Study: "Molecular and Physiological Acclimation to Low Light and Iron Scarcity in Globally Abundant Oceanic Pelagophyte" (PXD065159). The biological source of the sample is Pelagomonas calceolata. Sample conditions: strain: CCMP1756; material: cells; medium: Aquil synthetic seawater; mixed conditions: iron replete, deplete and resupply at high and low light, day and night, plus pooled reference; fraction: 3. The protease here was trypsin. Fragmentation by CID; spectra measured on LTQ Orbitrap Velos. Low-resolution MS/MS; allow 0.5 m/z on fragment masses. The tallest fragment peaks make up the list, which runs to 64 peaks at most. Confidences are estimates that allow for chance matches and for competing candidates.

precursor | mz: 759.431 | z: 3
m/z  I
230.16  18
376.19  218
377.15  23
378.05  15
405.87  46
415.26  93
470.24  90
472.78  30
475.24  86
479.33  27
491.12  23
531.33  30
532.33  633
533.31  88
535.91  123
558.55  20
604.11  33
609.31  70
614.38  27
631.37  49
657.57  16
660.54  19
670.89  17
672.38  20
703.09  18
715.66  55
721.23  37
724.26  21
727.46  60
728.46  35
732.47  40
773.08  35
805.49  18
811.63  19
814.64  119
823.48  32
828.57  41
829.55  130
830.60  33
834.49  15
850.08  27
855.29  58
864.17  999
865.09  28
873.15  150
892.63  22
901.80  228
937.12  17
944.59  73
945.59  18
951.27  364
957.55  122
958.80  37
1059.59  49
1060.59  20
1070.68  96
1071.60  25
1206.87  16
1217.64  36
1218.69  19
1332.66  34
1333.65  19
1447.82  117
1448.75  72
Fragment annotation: 376.19 [y1] | 377.15 [y1 isotope] | 472.78 [y7^2+] | 475.24 [y2] | 532.33 [y3] | 533.31 [y3 isotope] | 535.91 [b8^2+] | 604.11 [y9^2+] | 609.31 [b9^2+] | 614.38 [b4] | 631.37 [y4] | 727.46 [b5] | 728.46 [b5 isotope] | 732.47 [y5] | 773.08 [b12^2+] | 814.64 [b13-H2O^2+] | 828.57 [b6] | 829.55 [y6] | 830.60 [y6 isotope] | 864.17 [b14-H2O^2+] | 873.15 [b14^2+] | 892.63 [b15-H2O^2+] | 901.80 [b15^2+] | 944.59 [y7] | 945.59 [y7 isotope] | 951.27 [b16^2+] | 957.55 [b7] | 1059.59 [y8] | 1060.59 [y8 isotope] | 1070.68 [b8] | 1071.60 [b8 isotope] | 1217.64 [b9] | 1218.69 [b9 isotope] | 1332.66 [b10] | 1333.65 [b10 isotope] | 1447.82 [b11]
Hits: {"(tmt)-GVDLLTELFDDPTVGVK(tmt)": 0.99}
Mods: a TMT 6/10/11-plex tag on the N-terminus and a TMT 6/10/11-plex tag on K17
Bonds covered: 13 of 16
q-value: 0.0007
Measured neutral mass: 2275.271 Da